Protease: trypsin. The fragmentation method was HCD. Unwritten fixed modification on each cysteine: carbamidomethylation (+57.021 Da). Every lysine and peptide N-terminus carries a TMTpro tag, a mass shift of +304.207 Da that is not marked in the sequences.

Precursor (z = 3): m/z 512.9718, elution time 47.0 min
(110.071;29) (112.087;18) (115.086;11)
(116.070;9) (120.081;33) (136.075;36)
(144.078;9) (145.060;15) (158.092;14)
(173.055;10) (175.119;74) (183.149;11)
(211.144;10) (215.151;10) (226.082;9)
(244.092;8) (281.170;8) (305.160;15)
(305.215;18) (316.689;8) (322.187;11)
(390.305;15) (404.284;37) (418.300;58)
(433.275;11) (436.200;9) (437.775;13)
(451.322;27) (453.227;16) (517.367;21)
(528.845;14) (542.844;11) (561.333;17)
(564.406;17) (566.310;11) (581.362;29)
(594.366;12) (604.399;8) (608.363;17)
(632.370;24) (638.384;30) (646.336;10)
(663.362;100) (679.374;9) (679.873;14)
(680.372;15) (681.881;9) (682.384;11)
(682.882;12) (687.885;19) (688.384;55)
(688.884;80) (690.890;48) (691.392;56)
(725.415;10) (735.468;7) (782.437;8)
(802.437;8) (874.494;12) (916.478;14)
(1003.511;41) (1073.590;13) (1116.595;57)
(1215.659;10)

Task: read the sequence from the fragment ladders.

Neutral mass 1535.894 Da (precursor m/z 512.9718, 3+).

y series, read from the C-terminus, beginning at water plus a proton (19.018):
y1 175.119: +156.101 = R
y2 322.187: +147.068 = F
y3 453.227: +131.040 = M
y4 566.310: +113.083 = L/I
y5 663.362: +97.052 = P
MH+ - last y ion: 873.54 = a gap, not read here

Series: b; read from: N-terminus; start: a proton (1.007):
b1 404.284: +403.277 = V with the terminal +304.21
b2 517.367: +113.083 = L/I
b3 604.399: +87.032 = S

Between the cleavages of b 604.399 and y 663.362, by the precursor mass: 270.15 = maybe N + R; order not shown

From these steps alone: VLS<gap 270.15>PLMFR. Leu and Ile weigh the same, so both are written L.

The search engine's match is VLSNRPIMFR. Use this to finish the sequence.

The gap of 270.15 is NR, calculated 270.144.
Whole peptide: calculated 1535.893 Da, measured 1535.894.

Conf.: high, 99%
Marked peaks:
y1	175.12
y2	322.19
y3	453.23
y4	566.31
y5	663.36
b1	404.28
b2	517.37
b3	604.40
b5++	437.78
b7++	542.84
b8++	608.36
y1-NH3	158.09
y2-NH3	305.16
y3-NH3	436.20
y5-NH3	646.34
y6-NH3	802.44
y7-NH3	916.48
y8-NH3	1003.51
y9-NH3	1116.60
immonium R-NH3	112.09
immonium F	120.08
cleaved tag	305.22